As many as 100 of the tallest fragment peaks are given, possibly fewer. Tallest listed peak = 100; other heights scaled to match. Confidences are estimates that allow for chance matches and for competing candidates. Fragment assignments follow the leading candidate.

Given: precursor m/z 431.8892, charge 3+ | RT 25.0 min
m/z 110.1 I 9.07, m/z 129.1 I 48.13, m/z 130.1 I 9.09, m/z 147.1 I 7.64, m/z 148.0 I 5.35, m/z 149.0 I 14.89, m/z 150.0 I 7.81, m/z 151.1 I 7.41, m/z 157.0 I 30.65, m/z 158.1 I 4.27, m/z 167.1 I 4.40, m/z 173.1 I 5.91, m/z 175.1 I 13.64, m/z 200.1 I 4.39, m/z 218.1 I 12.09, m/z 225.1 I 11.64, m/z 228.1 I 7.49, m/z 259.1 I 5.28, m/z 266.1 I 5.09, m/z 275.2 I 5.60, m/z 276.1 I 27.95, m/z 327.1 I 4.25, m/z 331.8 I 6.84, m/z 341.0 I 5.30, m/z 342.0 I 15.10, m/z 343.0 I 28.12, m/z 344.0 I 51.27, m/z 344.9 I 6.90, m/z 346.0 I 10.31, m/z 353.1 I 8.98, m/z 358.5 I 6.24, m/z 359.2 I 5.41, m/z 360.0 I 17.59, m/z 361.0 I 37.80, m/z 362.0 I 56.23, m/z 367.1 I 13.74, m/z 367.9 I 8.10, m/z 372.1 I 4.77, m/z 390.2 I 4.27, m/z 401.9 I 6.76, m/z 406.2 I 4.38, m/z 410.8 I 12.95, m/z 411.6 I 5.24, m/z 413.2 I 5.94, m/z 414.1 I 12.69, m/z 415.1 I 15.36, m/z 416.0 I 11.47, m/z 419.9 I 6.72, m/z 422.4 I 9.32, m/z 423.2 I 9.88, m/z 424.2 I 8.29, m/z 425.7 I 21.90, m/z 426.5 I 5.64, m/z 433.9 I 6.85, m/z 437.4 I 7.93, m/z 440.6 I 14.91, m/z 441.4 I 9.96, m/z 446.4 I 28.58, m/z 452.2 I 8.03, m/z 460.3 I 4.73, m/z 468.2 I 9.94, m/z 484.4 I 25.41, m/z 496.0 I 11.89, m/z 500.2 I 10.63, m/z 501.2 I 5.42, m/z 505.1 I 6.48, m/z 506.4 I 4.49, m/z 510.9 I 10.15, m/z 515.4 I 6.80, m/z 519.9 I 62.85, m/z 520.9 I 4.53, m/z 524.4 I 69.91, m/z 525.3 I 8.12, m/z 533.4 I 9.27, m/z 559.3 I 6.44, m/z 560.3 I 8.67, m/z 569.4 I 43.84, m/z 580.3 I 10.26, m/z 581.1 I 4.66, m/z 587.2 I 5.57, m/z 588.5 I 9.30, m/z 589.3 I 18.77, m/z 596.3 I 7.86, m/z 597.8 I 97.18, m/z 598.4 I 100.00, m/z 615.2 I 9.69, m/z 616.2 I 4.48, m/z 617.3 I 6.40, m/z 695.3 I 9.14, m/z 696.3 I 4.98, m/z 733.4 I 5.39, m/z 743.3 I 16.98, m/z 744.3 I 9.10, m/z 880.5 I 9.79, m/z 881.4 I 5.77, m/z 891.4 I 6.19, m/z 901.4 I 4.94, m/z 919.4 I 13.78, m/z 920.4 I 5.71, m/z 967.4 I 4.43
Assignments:
- 276.1: y2
- 413.2: y3
- 500.2: y4
- 615.2: y5
- 743.3: y6
- 880.5: y7
- 440.6: y7(2+)
- 967.4: y8
- 484.4: y8(2+)
- 519.9: y9(2+)
- 569.4: y10(2+)
- 597.8: y11(2+)
- 157.0: b2
- 327.1: b4
- 414.1: b5
- 441.4: b9(2+)
- 259.1: y2-17
- 129.1: a2
- 228.1: a3
- 110.1: immonium H
- 616.2: y5 13C
- 744.3: y6 13C
Proposed sequence: VGVASHKDSHKE [99%]
Modifications: none; Formula: C54H88N18O19; Calculated mass: 1292.6473 Da; Precursor mass error: -1.2 ppm; Backbone bonds with an ion: 10 of 11; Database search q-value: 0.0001; Source protein: Protein S100-A8 (S100a8, P27005); Protein's organism: Mus musculus; Observed mass: 1292.646 Da

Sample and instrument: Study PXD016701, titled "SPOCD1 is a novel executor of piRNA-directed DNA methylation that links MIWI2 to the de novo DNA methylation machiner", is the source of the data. Biological source: Mus musculus. The study asks how the piRNA-guided protein MIWI2 directs de novo DNA methylation of young transposable elements in male foetal germ cells. Anti-HA affinity purifications from foetal testes of mice carrying HA-tagged SPOCD1 were compared with the same purification from wild-type testes to find SPOCD1-associated proteins, with lysates treated with benzonase. Sample details: material: foetal testis; time: embryonic day 16.5; genotype: Spocd1 HA-tagged (Spocd1HA/+); treatment: benzonase; extract: anti-HA immunoprecipitation. The digestion used trypsin. Which instrument and fragmentation? Orbitrap Fusion Lumos and HCD. Fragments were measured at unit resolution, so match them within 0.5 m/z.